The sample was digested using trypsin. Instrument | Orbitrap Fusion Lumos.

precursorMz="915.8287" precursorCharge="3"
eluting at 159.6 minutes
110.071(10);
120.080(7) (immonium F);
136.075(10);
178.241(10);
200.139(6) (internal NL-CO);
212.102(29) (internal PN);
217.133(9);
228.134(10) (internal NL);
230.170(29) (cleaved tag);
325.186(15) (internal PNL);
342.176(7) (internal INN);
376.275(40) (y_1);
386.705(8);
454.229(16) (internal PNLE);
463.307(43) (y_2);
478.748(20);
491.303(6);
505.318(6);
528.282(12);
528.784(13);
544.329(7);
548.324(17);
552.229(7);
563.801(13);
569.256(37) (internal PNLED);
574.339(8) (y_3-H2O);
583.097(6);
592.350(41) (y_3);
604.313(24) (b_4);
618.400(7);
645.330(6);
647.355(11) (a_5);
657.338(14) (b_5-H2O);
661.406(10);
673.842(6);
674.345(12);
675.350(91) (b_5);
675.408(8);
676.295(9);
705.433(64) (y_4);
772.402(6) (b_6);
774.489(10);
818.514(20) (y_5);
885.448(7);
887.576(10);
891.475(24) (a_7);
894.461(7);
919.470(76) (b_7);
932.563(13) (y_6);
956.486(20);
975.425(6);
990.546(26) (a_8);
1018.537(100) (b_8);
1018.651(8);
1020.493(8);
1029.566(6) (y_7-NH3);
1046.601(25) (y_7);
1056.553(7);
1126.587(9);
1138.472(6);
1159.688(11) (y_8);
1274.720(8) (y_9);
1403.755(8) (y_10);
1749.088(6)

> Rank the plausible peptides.
[TMT6plex]-DTGTAPFVPNLEDINNILESK[TMT6plex] 99%